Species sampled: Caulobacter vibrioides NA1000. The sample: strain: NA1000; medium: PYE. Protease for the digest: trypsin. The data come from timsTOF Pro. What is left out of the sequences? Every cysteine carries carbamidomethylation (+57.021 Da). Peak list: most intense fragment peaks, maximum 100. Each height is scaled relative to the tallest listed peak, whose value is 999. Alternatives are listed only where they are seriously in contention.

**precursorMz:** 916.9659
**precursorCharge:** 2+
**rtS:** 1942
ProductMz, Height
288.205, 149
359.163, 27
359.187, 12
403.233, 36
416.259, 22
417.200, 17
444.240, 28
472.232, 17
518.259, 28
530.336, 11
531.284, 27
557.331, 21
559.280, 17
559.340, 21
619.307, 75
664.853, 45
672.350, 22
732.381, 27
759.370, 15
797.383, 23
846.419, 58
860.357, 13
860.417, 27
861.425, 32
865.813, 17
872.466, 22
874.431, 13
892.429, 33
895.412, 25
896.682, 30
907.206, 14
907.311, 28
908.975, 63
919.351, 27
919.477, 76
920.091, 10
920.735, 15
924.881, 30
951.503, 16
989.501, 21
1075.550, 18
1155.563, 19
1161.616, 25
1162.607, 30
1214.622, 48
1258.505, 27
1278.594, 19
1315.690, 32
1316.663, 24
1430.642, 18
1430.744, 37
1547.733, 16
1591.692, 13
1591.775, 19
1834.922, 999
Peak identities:
y2	288.205
y3	403.233
y4	518.259
y5	619.307
y6	732.381
y7	846.419
y14	1591.775
y15++	860.417
b4	444.240
b5	557.331
b6	672.350
b8	872.466
b11	1214.622
b12	1315.690
y8-H2O++	472.232
Top candidate: IKSDIDSLDNITN(deam)DLR (98%)
PTMs: deamidation on N13
Share of listed intensity explained: 24%
Source protein: TonB-dependent receptor (CCNA_03248, A0A0H3CB68)
Position in protein: 409-424
Measured neutral mass: 1831.917 Da
Residues the ladder does not order: S3-D4, S7-L8, L15-R16